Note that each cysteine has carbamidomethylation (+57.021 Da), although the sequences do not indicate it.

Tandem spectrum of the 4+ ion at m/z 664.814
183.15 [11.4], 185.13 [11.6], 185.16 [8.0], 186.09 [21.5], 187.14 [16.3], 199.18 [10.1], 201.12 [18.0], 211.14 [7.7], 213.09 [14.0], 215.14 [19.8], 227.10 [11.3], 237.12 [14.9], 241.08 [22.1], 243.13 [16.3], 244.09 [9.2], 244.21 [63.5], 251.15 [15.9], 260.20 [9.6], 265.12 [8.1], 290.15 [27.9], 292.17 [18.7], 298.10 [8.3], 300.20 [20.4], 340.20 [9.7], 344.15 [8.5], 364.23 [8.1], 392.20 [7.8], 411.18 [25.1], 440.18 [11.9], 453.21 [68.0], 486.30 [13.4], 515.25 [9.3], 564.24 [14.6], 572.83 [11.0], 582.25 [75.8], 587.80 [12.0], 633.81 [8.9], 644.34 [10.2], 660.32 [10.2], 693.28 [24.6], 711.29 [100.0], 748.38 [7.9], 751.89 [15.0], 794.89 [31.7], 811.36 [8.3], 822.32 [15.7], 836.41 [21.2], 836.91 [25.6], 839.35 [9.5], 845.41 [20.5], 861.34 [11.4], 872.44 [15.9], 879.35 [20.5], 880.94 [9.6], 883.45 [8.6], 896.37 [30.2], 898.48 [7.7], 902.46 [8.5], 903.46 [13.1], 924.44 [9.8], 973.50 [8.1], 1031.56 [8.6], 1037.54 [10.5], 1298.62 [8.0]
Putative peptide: YKNEEFILHLWDTAGQEEYDR
Posterior probability: 99%
Lower-ranked matches: none
Theoretical neutral mass: 2655.2241 Da; Bond coverage: 14 of 20; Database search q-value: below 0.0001; Residues the ladder does not order: Y1-K2, N3-F6, W11-D12, D20-R21
Marked peaks:
- 186.09: int GQ
- 244.09: int NE
- 251.15: int LH
- 290.15: y2
- 292.17: b2
- 364.23: int ILH
- 411.18: y6-H2O^2
- 440.18: y7-NH3^2
- 453.21: y3
- 564.24: y4-H2O
- 582.25: y4
- 587.80: b9^2
- 644.34: b10^2
- 660.32: precursor-H2O^4
- 693.28: y5-H2O
- 711.29: y5
- 794.89: b12^2
- 811.36: b6
- 822.32: y6-NH3
- 836.41: b13-H2O^2
- 836.91: b13-H2O^2 13C
- 839.35: y6
- 845.41: b13^2
- 879.35: y7-NH3
- 880.94: b14^2
- 896.37: y7
- 924.44: b7
- 1037.54: b8

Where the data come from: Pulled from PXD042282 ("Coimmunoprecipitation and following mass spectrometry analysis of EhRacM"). Source organism: Entamoeba histolytica HM-1:IMSS. Enzyme used for proteolysis: trypsin. Mass spectrometer: Orbitrap Fusion Lumos.